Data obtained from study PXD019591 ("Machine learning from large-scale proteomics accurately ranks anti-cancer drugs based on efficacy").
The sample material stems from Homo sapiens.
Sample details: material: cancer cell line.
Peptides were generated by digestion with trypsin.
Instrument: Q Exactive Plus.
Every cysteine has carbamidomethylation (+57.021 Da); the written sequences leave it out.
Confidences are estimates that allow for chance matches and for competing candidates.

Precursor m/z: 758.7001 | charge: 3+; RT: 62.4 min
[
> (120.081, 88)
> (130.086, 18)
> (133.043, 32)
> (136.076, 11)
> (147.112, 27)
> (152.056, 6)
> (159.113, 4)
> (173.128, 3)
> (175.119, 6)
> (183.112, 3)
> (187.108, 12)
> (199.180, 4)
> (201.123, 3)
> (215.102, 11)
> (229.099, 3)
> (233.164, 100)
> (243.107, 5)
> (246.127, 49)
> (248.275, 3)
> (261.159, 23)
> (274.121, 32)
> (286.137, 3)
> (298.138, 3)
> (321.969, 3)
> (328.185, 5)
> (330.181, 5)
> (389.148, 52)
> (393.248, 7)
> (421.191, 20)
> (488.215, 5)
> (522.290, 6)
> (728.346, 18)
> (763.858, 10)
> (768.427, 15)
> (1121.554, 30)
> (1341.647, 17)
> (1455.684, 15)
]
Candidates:
* FICLDVANGYSEHFVEFVK (confident)
Formula: C106H152N24O30S
Precursor error: -1.9 ppm
Bonds covered: 10 of 18
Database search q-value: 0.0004
Source protein: GMP reductase 1 (GMPR, P36959)
Residues: 125-143
Measured neutral mass: 2273.078 Da
Residues the ladder does not order: F1-I2, L4-V6, G9-Y10, S11-H13, F14-V15, F17-V18
Peak annotations:
120.081  imm. F
130.086  y_1-NH3+
133.043  imm. C(cam)
136.076  imm. Y
147.112  y_1+
187.108  internal DV-CO
215.102  internal DV
233.164  a_2+
243.107  internal ANG
246.127  internal IC-CO
261.159  b_2+
274.121  internal IC
286.137  internal DVA
328.185  internal LDV
389.148  internal CLD
393.248  y_3+
421.191  b_3+
488.215  internal CLDV
522.290  y_4+
728.346  y_12++
763.858  y_13++
768.427  y_6+
1121.554  y_9+
1341.647  y_11+
1455.684  y_12+